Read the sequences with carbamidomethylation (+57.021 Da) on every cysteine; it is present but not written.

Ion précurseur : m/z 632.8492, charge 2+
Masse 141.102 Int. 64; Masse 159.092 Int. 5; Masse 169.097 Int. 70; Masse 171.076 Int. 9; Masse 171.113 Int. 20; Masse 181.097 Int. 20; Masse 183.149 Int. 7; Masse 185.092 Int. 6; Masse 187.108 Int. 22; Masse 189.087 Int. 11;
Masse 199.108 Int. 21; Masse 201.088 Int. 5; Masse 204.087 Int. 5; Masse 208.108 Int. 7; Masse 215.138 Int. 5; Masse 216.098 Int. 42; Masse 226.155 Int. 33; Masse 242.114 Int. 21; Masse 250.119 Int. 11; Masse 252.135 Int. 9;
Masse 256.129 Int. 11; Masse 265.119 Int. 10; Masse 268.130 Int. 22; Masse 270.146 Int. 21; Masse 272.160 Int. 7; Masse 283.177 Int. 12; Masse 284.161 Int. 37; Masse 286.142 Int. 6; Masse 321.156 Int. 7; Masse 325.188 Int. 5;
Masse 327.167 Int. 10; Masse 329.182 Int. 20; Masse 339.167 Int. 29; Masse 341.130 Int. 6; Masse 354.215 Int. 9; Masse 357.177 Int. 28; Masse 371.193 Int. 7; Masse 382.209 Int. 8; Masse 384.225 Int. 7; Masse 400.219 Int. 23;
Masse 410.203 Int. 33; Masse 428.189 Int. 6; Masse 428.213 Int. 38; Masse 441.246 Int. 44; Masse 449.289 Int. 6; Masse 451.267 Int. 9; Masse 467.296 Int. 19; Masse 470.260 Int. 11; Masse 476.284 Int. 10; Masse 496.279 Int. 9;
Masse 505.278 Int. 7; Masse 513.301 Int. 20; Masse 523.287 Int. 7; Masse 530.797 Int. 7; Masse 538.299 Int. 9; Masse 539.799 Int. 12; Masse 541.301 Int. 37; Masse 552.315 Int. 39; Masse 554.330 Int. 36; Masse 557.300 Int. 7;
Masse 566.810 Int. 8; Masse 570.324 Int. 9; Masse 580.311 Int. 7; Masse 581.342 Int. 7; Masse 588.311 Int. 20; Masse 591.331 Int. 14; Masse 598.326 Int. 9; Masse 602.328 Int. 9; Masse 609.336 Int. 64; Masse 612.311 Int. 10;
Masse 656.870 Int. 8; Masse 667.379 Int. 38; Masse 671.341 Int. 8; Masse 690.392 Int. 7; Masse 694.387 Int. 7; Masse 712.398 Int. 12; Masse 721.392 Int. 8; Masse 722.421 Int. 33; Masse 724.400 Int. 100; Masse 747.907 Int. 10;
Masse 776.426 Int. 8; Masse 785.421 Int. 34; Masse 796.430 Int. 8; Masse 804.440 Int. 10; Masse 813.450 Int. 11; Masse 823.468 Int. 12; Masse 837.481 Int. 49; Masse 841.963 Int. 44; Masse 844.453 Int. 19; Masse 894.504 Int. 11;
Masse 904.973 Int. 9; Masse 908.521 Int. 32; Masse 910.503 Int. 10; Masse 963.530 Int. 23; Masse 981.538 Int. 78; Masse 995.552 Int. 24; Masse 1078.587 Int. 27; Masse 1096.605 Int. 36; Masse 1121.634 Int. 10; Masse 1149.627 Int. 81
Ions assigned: 141.102 a2 | 169.097 b2 | 171.076 internal TS-H2O | 171.113 internal LG | 181.097 internal PT-H2O | 185.092 internal SP | 187.108 y2 | 189.087 internal TS | 199.108 internal PT | 226.155 internal PK | 252.135 b3-H2O | 256.129 internal ASP | 268.130 internal PTS-H2O | 270.146 b3 | 272.160 internal SAL | 283.177 internal GPK | 284.161 y3 | 286.142 internal PTS | 325.188 y7-H2O^2+ | 327.167 internal ASPA | 329.182 a4 | 339.167 b4-H2O | 354.215 internal GPKA | 357.177 b4 | 371.193 y4 | 384.225 internal PKAS | 400.219 a5 | 410.203 b5-H2O | 428.213 b5 | 470.260 internal PTSAL | 513.301 a6 | 523.287 b6-H2O | 530.797 b12-H2O^2+ | 539.799 b12^2+ | 541.301 b6 | 552.315 y6-H2O | 566.810 b13-NH3^2+ | 570.324 y6 | 580.311 b7-H2O | 598.326 b7 | 667.379 y7 | 724.400 y8 | 823.468 b9 | 837.481 y9 | 894.504 b10 | 908.521 y10 | 963.530 b11-H2O | 981.538 b11 | 995.552 y11 | 1078.587 b12 | 1096.605 y12 | 1121.634 a13 | 1149.627 b13
Peptide: APTSALGPKASPAP
Match probability: 0.99
Chemical formula: C56H93N15O18
Precursor mass error: +1.2 ppm
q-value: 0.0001
Order not shown by the fragments: A1-P2

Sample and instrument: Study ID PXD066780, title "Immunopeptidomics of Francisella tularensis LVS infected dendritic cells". Protease treatment was omitted before the peptides were measured. The measurements were made on Q Exactive.